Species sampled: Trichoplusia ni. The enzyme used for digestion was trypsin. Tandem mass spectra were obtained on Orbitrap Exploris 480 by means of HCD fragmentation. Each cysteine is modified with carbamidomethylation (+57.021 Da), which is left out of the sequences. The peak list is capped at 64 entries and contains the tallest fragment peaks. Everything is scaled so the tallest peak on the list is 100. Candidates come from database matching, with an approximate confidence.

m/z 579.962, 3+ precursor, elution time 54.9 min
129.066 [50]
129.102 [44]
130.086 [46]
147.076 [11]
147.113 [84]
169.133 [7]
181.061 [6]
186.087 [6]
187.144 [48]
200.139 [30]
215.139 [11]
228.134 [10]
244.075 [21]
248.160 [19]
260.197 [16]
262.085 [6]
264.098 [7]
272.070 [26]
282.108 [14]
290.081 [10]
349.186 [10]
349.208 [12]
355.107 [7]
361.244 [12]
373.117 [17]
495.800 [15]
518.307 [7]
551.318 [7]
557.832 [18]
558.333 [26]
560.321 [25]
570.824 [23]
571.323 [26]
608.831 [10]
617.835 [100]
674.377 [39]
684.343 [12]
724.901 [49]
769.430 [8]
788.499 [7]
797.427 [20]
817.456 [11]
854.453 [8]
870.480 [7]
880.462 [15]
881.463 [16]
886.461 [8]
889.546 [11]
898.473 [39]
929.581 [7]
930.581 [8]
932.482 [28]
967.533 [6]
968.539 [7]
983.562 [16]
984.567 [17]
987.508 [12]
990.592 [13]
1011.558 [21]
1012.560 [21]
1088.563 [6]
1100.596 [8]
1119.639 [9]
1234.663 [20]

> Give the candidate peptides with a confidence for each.
ECTIDETTGRIITTK, probability 0.99

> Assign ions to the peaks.
y1-H2O (129.102) | y1-NH3 (130.086) | y1 (147.113) | internal-TI-CO (187.144) | internal-TI (215.139) | y2 (248.160) | a2 (262.085) | b2-H2O (272.070) | b2 (290.081) | y3 (349.208) | b3-H2O (373.117) | y9²⁺ (495.800) | y10-H2O²⁺ (551.318) | y10²⁺ (560.321) | y11-H2O²⁺ (608.831) | y11²⁺ (617.835) | y12²⁺ (674.377) | y13²⁺ (724.901) | y7 (788.499) | y8 (889.546) | y9 (990.592) | y10 (1119.639) | y11 (1234.663)